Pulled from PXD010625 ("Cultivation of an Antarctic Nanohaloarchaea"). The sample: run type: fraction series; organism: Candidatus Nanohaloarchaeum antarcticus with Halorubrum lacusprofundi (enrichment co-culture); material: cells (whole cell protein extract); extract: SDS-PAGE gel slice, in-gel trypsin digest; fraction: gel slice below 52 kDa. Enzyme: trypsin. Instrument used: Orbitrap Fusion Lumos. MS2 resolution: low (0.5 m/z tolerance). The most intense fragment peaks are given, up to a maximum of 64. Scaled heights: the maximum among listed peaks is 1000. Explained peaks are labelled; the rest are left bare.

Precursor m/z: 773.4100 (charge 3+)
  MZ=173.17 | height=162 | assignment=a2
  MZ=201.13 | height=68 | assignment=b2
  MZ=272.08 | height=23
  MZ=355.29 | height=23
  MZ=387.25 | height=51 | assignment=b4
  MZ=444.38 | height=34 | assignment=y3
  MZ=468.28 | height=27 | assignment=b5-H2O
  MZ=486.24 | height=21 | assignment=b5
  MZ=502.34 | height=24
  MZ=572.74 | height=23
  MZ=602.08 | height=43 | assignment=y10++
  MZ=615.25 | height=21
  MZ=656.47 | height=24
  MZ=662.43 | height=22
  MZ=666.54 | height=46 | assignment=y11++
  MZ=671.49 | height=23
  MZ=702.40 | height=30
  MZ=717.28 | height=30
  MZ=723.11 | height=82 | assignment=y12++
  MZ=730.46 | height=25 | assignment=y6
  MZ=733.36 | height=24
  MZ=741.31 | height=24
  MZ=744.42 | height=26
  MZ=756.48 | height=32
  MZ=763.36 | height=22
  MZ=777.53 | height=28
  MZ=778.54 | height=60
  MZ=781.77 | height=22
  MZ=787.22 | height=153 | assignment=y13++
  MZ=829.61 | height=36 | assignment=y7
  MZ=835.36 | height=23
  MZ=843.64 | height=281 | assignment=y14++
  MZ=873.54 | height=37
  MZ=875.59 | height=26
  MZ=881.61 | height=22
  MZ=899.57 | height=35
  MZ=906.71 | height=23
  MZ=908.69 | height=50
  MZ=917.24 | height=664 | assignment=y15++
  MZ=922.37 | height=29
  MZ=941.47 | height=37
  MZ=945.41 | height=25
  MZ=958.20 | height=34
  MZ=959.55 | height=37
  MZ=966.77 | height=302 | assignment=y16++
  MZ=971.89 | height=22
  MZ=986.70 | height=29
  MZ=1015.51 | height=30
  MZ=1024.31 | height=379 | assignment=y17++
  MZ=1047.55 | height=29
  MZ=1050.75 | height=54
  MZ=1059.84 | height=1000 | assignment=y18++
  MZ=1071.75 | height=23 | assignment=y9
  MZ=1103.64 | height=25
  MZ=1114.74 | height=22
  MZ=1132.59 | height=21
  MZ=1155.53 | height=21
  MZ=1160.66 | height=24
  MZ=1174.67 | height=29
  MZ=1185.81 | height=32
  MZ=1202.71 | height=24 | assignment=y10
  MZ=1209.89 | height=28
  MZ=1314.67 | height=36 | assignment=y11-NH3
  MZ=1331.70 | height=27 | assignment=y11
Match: SIADVFLQLEMIEVGNDIRR
Chance of being right: 0.99
Elemental formula: C101H168N28O32S
Calculated monoisotopic mass: 2317.2100 Da
Precursor mass error: -0.8 ppm
Explained intensity: 74%
Bond coverage: 13 of 19
Order taken from the database: S1-I2, I12-E13, G15-D17, I18-R20